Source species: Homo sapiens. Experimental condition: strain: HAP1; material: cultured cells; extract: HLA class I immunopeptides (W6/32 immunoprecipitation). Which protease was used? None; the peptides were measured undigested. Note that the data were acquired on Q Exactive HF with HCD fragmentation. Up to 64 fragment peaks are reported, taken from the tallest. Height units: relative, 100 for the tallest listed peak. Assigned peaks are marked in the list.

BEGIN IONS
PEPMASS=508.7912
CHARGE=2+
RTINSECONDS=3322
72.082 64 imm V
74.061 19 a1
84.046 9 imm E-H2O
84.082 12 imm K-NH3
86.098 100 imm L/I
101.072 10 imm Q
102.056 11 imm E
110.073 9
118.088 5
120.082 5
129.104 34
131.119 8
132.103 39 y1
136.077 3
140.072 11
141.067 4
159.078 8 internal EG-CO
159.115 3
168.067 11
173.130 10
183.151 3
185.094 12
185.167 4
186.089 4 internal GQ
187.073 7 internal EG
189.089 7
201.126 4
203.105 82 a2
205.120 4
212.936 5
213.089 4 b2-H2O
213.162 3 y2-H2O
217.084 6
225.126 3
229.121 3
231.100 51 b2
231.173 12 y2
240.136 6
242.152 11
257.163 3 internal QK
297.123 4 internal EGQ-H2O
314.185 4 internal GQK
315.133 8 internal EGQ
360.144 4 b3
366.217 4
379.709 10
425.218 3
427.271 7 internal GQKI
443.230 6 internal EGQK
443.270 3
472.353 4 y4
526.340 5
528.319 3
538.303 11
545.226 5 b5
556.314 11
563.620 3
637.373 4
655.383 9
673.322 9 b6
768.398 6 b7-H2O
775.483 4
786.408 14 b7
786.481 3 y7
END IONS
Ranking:
- TEEGQKIVL 99%
Modified residues: none
Formula: C44H77N11O16
Theoretical neutral mass: 1015.5550 Da
Intensity explained: 68%
Bond coverage: 6 of 8
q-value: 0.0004
Protein match: Quinone oxidoreductase (CRYZ, Q08257)
Protein's organism: Homo sapiens
Order taken from the database: T1-E2, G4-Q5